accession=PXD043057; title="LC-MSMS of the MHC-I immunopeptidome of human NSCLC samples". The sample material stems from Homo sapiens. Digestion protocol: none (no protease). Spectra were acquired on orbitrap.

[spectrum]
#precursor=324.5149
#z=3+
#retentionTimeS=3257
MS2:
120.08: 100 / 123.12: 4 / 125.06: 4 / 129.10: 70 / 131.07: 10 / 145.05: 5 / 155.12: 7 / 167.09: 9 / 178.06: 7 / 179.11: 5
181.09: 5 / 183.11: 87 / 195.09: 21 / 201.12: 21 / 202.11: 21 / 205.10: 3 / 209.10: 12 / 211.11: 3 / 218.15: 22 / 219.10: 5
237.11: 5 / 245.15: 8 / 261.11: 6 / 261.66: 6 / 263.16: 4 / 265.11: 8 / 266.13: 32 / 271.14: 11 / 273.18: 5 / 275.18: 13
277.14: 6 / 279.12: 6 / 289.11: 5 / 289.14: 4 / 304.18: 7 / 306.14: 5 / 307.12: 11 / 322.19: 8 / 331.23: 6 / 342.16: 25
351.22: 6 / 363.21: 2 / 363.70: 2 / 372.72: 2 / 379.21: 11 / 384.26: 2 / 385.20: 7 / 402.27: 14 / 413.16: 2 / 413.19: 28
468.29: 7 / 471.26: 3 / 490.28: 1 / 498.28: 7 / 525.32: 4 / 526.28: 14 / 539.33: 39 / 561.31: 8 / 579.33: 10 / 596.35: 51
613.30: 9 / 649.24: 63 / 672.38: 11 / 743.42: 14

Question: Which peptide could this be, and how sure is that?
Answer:
* EVFGHAIKA - 99%

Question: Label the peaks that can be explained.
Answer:
- F immonium, 120.08
- a2, 201.12
- b2-H2O, 211.11
- y2, 218.15
- y5-NH3^2, 261.66
- internal-GHA, 266.13
- internal-HAI, 322.19
- y3, 331.23
- internal-FGH, 342.16
- y7-NH3^2, 363.70
- internal-GHAI, 379.21
- y4-H2O, 384.26
- y4, 402.27
- internal-FGHA, 413.19
- y5, 539.33
- y6-NH3, 579.33
- y6, 596.35
- y7, 743.42

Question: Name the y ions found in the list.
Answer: y2, y3, y4, y5, y6 and y7.